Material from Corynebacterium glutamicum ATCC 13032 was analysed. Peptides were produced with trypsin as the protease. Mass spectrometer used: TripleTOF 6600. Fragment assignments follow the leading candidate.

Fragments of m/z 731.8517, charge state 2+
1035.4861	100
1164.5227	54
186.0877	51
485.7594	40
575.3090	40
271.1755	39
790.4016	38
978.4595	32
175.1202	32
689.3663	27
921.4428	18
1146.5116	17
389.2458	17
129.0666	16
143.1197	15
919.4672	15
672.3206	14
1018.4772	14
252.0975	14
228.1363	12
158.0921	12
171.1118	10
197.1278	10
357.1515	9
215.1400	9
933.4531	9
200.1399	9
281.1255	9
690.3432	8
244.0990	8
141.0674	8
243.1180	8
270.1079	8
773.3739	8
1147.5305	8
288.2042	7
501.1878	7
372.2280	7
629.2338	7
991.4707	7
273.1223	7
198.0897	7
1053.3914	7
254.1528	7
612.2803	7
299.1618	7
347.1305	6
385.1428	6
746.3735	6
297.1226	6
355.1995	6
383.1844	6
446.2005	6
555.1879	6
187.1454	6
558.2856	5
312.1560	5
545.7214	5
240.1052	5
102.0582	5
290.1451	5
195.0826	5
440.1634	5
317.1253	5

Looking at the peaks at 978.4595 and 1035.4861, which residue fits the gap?
The gap equals 57.0266 and corresponds to glycine (G), which has a residue mass of 57.0215.

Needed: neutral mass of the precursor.
By the relation M = (m/z − 1.00728) × 2, M is 1461.689 Da.

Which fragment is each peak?
y1 = 175.1202, y2 = 288.2042, y3 = 389.2458, y5 = 575.3090, y6 = 689.3663, y7 = 790.4016, y8 = 921.4428, y9 = 978.4595, y10 = 1035.4861, y11 = 1164.5227, b2 = 129.0666, b3 = 186.0877, y2-NH3 = 271.1755, y3-NH3 = 372.2280, y5-NH3 = 558.2856, y6-NH3 = 672.3206, y7-NH3 = 773.3739, y10-NH3 = 1018.4772, y11-H2O = 1146.5116, a3 = 158.0921, internal GL = 171.1118, internal TL-CO = 187.1454, internal TL-H2O = 197.1278, internal TL = 215.1400

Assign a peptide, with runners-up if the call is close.
AGGLEGGMTNGETLR - 0.99

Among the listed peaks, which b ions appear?
b2 and b3.

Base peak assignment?
m/z 1035.4861 = y10; the last 10 residues (GGMTNGETLR), charge 1+.

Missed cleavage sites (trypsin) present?
It has none.

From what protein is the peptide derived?
Chorismate synthase (aroC, Q9X5D0), residues 303 to 317.